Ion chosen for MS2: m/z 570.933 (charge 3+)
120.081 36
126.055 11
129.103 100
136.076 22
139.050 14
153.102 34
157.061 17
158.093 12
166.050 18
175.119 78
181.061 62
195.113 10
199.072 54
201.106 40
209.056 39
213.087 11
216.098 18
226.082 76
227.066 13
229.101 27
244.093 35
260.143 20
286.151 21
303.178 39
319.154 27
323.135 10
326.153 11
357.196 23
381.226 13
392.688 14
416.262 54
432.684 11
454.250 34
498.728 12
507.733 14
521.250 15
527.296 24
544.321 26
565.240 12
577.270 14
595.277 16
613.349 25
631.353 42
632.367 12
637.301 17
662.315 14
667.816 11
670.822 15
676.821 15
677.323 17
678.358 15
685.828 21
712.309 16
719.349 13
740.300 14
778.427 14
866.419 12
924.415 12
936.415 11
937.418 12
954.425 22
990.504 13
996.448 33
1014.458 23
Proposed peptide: ENPPMKPDFSQLQR and an aluminium ion in place of three protons (+23.958 Da), position not fixed by the fragments
Confidence: 90%
Protein match: Histone chaperone ASF1B (ASF1B, Q9NVP2)
Position in protein: 124-137
Taxon: Homo sapiens
Precursor neutral mass: 1709.777 Da
Peak labels:
120.081 36 imm(F)
126.055 11 none
129.103 100 none
136.076 22 none
139.050 14 none
153.102 34 none
157.061 17 none
158.093 12 y1-NH3
166.050 18 none
175.119 78 y1
181.061 62 none
195.113 10 internal-PP
199.072 54 none
201.106 40 internal-PM-CO
209.056 39 none
213.087 11 none
216.098 18 a2
226.082 76 b2-H2O
227.066 13 b2-NH3
229.101 27 internal-PM
244.093 35 b2
260.143 20 internal-MK
286.151 21 y2-NH3
303.178 39 y2
319.154 27 none
323.135 10 b3-H2O
326.153 11 internal-PPM
357.196 23 internal-PMK
381.226 13 none
392.688 14 none
416.262 54 y3
432.684 11 none
454.250 34 internal-PPMK
498.728 12 y8-H2O(2+)
507.733 14 y8(2+)
521.250 15 none
527.296 24 y4-NH3
544.321 26 y4
565.240 12 none
577.270 14 none
595.277 16 none
613.349 25 none
631.353 42 y5
632.367 12 none
637.301 17 y10(2+)
662.315 14 none
667.816 11 none
670.822 15 none
676.821 15 y11-H2O(2+)
677.323 17 y11-H2O(2+) M+1
678.358 15 none
685.828 21 y11(2+)
712.309 16 none
719.349 13 none
740.300 14 internal-PMKPD[+23.9581]F
778.427 14 y6
866.419 12 none
924.415 12 none
936.415 11 none
937.418 12 none
954.425 22 none
990.504 13 none
996.448 33 y8-H2O
1014.458 23 y8

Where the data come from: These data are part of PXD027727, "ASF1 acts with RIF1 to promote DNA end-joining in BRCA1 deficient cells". Species of origin: Homo sapiens. The sample: strain: HEK293T; material: cells; genotype: overexpression of SFB-tagged ASF1B; treatment: bait: SFB-ASF1B; extract: tandem affinity purification. The proteins had been digested by trypsin. MS instrument: Q Exactive HF | fragmentation: HCD.